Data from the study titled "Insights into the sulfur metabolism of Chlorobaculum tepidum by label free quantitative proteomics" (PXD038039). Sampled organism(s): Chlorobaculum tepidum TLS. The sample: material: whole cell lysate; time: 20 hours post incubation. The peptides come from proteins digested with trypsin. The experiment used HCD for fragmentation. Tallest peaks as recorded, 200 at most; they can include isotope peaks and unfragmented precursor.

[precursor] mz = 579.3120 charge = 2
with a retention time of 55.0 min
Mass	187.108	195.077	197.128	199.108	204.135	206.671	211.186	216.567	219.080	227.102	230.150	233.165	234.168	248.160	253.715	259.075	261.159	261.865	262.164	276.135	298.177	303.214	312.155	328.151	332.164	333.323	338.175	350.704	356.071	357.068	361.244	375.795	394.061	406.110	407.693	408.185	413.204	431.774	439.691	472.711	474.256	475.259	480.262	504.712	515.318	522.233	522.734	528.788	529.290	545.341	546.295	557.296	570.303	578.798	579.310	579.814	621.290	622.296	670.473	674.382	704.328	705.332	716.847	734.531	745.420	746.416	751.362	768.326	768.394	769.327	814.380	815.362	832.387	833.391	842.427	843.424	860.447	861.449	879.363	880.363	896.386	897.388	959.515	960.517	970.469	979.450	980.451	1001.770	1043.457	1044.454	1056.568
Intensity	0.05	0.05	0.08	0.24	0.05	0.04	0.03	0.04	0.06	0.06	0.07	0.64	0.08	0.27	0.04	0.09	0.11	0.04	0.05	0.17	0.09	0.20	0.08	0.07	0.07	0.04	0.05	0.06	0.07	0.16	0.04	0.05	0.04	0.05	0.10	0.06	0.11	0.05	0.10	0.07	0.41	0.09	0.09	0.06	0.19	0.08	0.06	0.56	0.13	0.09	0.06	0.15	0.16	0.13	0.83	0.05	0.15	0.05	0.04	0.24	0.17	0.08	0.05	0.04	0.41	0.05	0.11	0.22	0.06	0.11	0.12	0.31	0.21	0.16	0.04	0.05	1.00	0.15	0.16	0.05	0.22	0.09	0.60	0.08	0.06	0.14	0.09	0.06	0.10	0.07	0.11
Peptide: TPVDAELEKR
Match probability: 0.99
Intensity explained: 42% | From protein: Carbohydrate kinase, PfkB family (CT1168, Q8KD86) | Residues whose order the peaks leave open: L7-E8, K9-R10
Peak identities: 303.21 -> y2 | 545.34 -> y4 | 674.38 -> y5 | 745.42 -> y6 | 860.45 -> y7 | 959.52 -> y8 | 480.26 -> y8^2+ | 1056.57 -> y9 | 528.79 -> y9^2+ | 199.11 -> b2 | 298.18 -> b3 | 413.20 -> b4 | 843.42 -> y7-17 | 570.30 -> parent-18^2+ | 579.31 -> parent^2+ | 312.16 -> internal PVD | 529.29 -> y9^2+ isotope | 579.81 -> parent^2+ isotope | 861.45 -> y7 isotope | 960.52 -> y8 isotope
Likely interfering peptide: IFQM(ox)M(ox)PETK [z=2] - 248.16 -> y2 | 261.16 -> b2 | 474.26 -> y4 | 621.29 -> y5 | 768.33 -> y6 | 896.39 -> y7 | 1043.46 -> y8